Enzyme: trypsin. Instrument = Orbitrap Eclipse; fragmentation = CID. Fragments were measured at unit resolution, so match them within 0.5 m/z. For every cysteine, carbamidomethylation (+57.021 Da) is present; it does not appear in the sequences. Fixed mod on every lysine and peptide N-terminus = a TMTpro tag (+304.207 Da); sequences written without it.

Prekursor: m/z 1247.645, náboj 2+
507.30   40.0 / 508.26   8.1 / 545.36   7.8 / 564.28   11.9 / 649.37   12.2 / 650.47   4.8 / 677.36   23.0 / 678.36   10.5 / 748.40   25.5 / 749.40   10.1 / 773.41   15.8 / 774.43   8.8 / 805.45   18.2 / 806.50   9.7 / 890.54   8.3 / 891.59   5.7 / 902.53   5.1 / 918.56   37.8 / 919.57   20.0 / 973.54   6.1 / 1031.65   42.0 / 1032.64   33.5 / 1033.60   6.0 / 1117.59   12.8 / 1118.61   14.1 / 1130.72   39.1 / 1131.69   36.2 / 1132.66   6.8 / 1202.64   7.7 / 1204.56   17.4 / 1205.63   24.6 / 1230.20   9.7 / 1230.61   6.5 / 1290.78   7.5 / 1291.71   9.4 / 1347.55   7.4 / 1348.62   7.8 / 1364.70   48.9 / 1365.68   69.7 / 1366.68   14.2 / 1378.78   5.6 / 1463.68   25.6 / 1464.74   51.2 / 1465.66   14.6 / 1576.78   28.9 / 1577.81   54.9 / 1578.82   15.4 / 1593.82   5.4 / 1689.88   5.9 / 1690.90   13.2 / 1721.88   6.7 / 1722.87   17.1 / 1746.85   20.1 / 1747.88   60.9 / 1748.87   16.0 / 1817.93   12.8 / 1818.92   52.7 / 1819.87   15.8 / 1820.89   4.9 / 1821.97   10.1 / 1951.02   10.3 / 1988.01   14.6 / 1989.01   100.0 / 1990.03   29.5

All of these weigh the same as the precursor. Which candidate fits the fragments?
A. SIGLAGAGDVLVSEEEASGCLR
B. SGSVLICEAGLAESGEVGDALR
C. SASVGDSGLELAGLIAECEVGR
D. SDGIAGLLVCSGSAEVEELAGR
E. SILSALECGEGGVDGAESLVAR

D, i.e. SDGIAGLLVCSGSAEVEELAGR.

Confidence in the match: 99%
Assigned peaks: y5 at 545.36, y7 at 773.41, y8 at 902.53, y9 at 973.54, y11 at 1117.59, y12 at 1204.56, y13 at 1364.70, y14 at 1463.68, y15 at 1576.78, y16 at 1689.88, y17 at 1746.85, y18 at 1817.93, y20 at 1988.01, b2 at 507.30, b3 at 564.28, b4 at 677.36, b5 at 748.40, b6 at 805.45, b7 at 918.56, b8 at 1031.65, b9 at 1130.72, b10 at 1290.78, b15 at 1721.88, y13-NH3 at 1347.55, a4 at 649.37, a7 at 890.54, b2 13C at 508.26, b4 13C at 678.36, b5 13C at 749.40, y7 13C at 774.43, b6 13C at 806.50, b7 13C at 919.57, b8 13C at 1032.64, y13-NH3 13C at 1348.62